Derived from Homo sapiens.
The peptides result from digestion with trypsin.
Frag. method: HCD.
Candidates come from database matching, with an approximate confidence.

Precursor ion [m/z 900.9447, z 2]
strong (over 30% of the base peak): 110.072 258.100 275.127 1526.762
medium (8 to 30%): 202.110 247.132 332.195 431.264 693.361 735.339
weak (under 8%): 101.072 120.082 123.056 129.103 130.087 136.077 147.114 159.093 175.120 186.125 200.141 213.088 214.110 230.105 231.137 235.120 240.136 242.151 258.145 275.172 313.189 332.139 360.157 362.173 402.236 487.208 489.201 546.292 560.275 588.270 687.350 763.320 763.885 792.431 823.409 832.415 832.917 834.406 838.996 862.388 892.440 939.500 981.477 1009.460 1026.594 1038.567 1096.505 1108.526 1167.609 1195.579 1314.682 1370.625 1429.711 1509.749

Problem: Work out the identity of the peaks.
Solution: 147.114: y_1, 275.172: y_2, 332.195: y_3, 431.264: y_4, 546.292: y_5, 693.361: y_6, 792.431: y_7, 939.500: y_8, 1038.567: y_9, 1167.609: y_10, 1314.682: y_11, 1429.711: y_12, 1526.762: y_13, 763.885: y_13^2, 832.415: y_14^2, 275.127: b_2, 487.208: b_4, 763.320: b_6, 862.388: b_7, 1009.460: b_8, 1108.526: b_9, 1370.625: b_11, 129.103: y_1-H2O, 130.087: y_1-NH3, 258.145: y_2-NH3, 1509.749: y_13-NH3, 823.409: y_14-H2O^2, 247.132: a_2, 213.088: int(PD), 235.120: int(HP), 360.157: int(PDF), 362.173: int(VFD), 489.201: int(PDFE), 588.270: int(PDFEV), 735.339: int(PDFEVF), 101.072: immonium Q, 110.072: immonium H, 120.082: immonium F, 832.917: y_14^2 M+1

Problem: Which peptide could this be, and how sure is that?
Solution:
1) HHPDFEVFVFDVGQK | secure, 99%

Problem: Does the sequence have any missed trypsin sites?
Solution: There are none.